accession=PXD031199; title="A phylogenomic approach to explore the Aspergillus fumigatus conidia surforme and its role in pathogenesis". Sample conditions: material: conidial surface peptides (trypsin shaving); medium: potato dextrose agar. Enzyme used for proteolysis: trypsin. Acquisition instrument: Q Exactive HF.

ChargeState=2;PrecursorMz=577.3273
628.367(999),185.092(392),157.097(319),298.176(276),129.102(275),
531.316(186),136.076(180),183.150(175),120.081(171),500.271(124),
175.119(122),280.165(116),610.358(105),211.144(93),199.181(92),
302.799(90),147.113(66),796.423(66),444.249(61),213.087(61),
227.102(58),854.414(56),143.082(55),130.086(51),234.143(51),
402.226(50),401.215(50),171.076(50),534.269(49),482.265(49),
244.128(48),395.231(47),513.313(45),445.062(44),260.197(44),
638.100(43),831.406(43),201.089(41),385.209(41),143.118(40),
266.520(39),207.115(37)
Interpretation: SPLIDPPSLSK (99%)
Mods: none
Formula: C52H88N12O17
Monoisotopic mass: 1152.6390 Da
Mass error: +0.9 ppm
Matched intensity: 65%
Bonds covered: 6 of 10
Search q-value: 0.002
Observed mass: 1152.640 Da
Residues whose order the peaks leave open: S1-P2, I4-D5, P7-L9
Peak identities:
129.10 → y1-H2O
130.09 → y1-NH3
147.11 → y1
157.10 → a2
183.15 → int. PL-CO
185.09 → b2
211.14 → int. PL
213.09 → int. DP
234.14 → y2
280.17 → b3-H2O
298.18 → b3
385.21 → int. PSLS
395.23 → int. PPSL
531.32 → y5
610.36 → y6-H2O
628.37 → y6